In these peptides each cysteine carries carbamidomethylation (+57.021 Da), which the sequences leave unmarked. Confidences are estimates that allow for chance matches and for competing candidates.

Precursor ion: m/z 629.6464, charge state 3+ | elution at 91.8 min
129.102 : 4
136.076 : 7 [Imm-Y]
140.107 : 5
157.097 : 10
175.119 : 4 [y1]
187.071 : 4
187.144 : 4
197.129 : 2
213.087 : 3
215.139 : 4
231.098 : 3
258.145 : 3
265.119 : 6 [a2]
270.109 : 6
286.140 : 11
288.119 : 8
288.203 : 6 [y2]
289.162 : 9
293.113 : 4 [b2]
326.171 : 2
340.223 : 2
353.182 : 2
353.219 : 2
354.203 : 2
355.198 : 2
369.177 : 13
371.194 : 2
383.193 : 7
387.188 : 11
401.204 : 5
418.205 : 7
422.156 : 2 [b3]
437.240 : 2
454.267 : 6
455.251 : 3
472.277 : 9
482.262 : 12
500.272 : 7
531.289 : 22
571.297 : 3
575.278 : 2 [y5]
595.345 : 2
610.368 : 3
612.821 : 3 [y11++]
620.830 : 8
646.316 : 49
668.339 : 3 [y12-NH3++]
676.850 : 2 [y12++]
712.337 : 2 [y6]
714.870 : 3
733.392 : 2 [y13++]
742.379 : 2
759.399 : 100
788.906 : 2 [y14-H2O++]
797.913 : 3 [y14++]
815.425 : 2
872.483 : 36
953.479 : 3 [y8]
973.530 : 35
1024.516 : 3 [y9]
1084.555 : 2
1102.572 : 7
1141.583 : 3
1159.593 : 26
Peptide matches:
* YEELQSLAGK[Propionyl]HGDDLR: 40%

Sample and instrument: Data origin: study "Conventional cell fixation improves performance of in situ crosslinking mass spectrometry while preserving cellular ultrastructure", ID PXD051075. The study covers Escherichia coli and Homo sapiens. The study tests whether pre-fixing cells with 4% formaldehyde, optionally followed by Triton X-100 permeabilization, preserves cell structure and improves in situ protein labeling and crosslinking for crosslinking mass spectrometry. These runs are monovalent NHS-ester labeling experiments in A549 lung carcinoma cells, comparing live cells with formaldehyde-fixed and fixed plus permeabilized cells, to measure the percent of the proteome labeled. Experimental condition: strain: A549; material: cells; treatment: 4% formaldehyde fixation; dose: 1 mM labeling reagent; time: 30 min labeling; medium: Ham's F-12K with 10% FBS. Protease for the digest: trypsin. Tandem mass spectra were obtained on Orbitrap Eclipse by means of HCD fragmentation.